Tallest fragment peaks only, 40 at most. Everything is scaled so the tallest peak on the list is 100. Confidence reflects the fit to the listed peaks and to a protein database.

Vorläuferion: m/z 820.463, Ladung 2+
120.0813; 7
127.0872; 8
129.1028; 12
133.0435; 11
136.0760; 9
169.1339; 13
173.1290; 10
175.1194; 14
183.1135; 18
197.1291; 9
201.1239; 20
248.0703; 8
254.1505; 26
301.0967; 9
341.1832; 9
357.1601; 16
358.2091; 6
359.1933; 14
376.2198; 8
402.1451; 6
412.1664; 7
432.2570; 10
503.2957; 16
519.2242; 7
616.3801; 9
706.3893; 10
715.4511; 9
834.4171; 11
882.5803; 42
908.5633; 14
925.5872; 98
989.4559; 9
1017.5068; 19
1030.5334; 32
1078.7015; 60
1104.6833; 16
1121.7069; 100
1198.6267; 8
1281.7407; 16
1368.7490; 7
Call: VTASC[+57.0215]PVPIVIAGGK[+43.0058]K (very likely, 90%)
PTMs: carbamidomethylation on C5 and carbamylation on K15
Formula: C72H126N20O21S
Theoretical neutral mass: 1638.9127 Da
Explained intensity: 64%
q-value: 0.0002
Observed mass: 1638.911 Da
Residues the ladder does not order: V1-T2, A3-S4, P6-V7, P8-I9, G13-K16
Assignments: y4 = 432.2570 | y5 = 503.2957 | y6 = 616.3801 | y7 = 715.4511 | y9 = 925.5872 | y11 = 1121.7069 | y12 = 1281.7407 | b2 = 201.1239 | b4 = 359.1933 | b5 = 519.2242 | y1-H2O = 129.1028 | y3-NH3 = 358.2091 | y9-NH3 = 908.5633 | y11-NH3 = 1104.6833 | b2-H2O = 183.1135 | b3-H2O = 254.1505 | b4-H2O = 341.1832 | a2 = 173.1290 | int PV-CO = 169.1339 | int PV = 197.1291 | int SC[+57.0215] = 248.0703 | int C[+57.0215]PV = 357.1601 | imm(C(cam)) = 133.0435

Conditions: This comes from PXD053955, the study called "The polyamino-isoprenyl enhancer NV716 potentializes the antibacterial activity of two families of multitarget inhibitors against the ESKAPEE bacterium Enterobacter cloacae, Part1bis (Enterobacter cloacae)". The sample derives from Enterobacter cloacae. Recorded for this sample: strain: ATCC 23355; material: cell lysate; extract: streptavidin enrichment of click-labelled proteins. The proteins were cleaved with trypsin. Note that the instrument was Q Exactive Plus. Processing: isotope clusters collapsed and converted to charge 1; other peaks left as measured.